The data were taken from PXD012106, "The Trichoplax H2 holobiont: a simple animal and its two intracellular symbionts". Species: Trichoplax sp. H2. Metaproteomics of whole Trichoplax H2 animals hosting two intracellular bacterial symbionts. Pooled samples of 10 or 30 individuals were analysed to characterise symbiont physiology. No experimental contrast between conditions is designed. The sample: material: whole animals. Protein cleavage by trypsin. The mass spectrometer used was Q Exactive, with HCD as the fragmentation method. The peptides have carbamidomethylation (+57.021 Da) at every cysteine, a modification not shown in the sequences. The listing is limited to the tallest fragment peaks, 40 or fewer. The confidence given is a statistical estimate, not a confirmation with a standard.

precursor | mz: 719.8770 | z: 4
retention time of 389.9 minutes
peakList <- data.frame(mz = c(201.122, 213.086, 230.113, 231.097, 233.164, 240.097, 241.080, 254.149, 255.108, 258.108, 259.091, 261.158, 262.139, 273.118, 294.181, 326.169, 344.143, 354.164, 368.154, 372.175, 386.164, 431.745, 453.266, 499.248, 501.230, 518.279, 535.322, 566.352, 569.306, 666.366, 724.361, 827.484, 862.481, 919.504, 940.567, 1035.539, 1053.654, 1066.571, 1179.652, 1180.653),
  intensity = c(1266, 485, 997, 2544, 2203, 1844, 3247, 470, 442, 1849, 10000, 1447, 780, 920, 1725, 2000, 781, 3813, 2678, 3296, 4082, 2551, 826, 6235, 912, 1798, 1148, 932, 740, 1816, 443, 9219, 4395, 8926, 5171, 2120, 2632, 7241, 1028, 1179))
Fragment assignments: y17-H2O++ at 1066.571; y8 at 1035.539; y8++ at 518.279; b3 at 254.149; y5 at 724.361
Possible peptides:
1) GPVTENEREILFIDDLPTIEEYRK (toss-up, 60%)
2) something unlisted (toss-up, 40%)
Likely interfering peptide: EEIFGPVMQIFK, 2+, precursor 719.38. Ions: b2 at 259.091; y2 at 294.181; b3 at 372.175; y4 at 535.322; y5 at 666.366; y7 at 862.481; y8 at 919.504; y10 at 1179.652